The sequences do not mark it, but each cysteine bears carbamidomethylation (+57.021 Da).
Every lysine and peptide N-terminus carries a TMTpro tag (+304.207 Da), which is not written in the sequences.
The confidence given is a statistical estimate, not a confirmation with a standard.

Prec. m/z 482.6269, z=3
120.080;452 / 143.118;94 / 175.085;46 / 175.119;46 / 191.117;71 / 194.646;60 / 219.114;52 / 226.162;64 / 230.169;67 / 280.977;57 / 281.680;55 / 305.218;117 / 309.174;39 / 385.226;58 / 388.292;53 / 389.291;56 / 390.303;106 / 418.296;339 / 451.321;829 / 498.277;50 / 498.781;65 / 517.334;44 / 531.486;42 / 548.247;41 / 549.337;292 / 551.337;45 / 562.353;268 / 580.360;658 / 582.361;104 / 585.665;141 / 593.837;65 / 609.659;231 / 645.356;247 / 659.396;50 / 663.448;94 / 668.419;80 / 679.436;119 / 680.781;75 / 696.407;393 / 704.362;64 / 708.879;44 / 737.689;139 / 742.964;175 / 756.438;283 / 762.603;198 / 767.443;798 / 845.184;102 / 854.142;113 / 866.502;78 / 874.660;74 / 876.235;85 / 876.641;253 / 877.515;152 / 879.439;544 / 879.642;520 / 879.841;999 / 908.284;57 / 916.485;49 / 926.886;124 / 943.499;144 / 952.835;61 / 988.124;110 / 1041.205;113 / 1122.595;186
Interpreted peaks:
| m/z | ion |
|---|---|
| 451.321 | y1 |
| 226.162 | y1^2 |
| 580.360 | y2 |
| 679.436 | y3 |
| 418.296 | b1 |
| 549.337 | b2 |
| 696.407 | b3 |
| 767.443 | b4 |
| 866.502 | b5 |
| 562.353 | y2-18 |
| 281.680 | y2-18^2 |
| 390.303 | a1 |
| 668.419 | a3 |
| 191.117 | int FA-28 |
| 219.114 | int FA |
| 120.080 | imm(F) |
Assignment: LMFAVEK (very high, 99%)
PTMs: only the fixed ones
Chemical formula: C55[13C]14H114N10[15N]4O16S
Monoisotopic mass: 1444.8609 Da
Mass error: -1.4 ppm
Intensity explained: 41%
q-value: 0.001
Source protein: Protein odr-4 homolog (ODR4, Q5SWX8)
Taxon: Homo sapiens
Precursor neutral mass: 1444.859 Da
Residues whose order the peaks leave open: none

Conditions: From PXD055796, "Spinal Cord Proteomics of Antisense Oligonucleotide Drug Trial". Material from Homo sapiens was analysed. The sample: run type: fraction series; material: spinal cord tissue; extract: high-pH reversed-phase peptide fraction; fraction: 28. The protein sample was treated with trypsin for digestion. Instrument: Orbitrap Astral, HCD.